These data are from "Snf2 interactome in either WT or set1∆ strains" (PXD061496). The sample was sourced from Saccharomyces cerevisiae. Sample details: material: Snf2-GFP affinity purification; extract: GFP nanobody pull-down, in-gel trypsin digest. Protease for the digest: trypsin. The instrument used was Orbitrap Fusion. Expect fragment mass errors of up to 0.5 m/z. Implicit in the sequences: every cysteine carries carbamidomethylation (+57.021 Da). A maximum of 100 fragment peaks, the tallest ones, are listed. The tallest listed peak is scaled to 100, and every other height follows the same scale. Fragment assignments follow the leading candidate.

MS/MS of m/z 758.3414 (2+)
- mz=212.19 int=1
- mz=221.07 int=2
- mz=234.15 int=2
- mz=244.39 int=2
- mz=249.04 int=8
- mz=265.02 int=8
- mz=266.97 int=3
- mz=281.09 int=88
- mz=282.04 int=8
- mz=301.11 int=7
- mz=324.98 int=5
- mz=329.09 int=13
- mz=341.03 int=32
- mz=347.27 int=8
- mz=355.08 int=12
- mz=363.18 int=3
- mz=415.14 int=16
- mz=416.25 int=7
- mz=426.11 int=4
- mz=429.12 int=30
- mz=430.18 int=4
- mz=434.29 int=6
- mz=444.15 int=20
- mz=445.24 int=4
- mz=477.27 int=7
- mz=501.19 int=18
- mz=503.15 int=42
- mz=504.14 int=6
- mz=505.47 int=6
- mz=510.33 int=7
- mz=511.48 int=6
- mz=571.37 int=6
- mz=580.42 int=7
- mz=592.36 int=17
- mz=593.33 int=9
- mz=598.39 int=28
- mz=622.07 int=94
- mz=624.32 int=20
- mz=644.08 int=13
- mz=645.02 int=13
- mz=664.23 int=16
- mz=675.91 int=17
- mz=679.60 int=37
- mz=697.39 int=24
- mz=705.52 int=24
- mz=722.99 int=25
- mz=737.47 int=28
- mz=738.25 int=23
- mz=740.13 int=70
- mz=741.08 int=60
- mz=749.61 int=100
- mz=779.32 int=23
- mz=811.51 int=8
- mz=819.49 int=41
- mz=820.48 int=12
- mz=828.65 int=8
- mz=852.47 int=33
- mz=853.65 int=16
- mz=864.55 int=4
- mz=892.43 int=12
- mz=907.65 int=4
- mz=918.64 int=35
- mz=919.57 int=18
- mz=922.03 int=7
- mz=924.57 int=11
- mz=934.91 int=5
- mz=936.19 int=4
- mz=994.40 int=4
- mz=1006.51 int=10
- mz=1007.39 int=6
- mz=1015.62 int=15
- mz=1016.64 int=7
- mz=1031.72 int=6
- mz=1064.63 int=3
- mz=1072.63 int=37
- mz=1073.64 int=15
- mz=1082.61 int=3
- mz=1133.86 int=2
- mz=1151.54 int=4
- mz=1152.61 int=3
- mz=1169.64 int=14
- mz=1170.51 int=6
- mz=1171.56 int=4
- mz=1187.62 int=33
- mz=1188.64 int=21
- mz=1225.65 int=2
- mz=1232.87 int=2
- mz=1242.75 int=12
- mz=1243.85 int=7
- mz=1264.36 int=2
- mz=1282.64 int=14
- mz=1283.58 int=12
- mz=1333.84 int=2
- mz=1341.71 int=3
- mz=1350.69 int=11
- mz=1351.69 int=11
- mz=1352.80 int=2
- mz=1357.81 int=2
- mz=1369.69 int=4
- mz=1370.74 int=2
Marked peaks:
m/z 234.15: y2
m/z 347.27: y3
m/z 434.29: y4
m/z 737.47: y7
m/z 852.47: y8
m/z 1015.62: y9
m/z 501.19: b4
m/z 664.23: b5
m/z 779.32: b6
m/z 1082.61: b9
m/z 1169.64: b10
m/z 1282.64: b11
m/z 1369.69: b12
m/z 1151.54: b10-H2O
m/z 1351.69: b12-H2O
m/z 749.61: parent-H2O++
m/z 853.65: y8 M+1
m/z 1016.64: y9 M+1
m/z 1152.61: b10-H2O M+1
m/z 1170.51: b10 M+1
m/z 1283.58: b11 M+1
m/z 1352.80: b12-H2O M+1
m/z 1370.74: b12 M+1
Match: DTHM(ox)YDFVGSISK
Estimated confidence: very high, 98%
Other contenders: none found
Mods: oxidation on M4
Formula: C66H98N16O23S
Theoretical neutral mass: 1514.6711 Da
Precursor mass error: -1.9 ppm
Explained intensity: 23%
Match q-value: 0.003
Organism: Saccharomyces cerevisiae
Neutral mass: 1514.668 Da
Peptide ends: one end was not made by the enzyme
Residues whose order the peaks leave open: D1-M4, F7-G9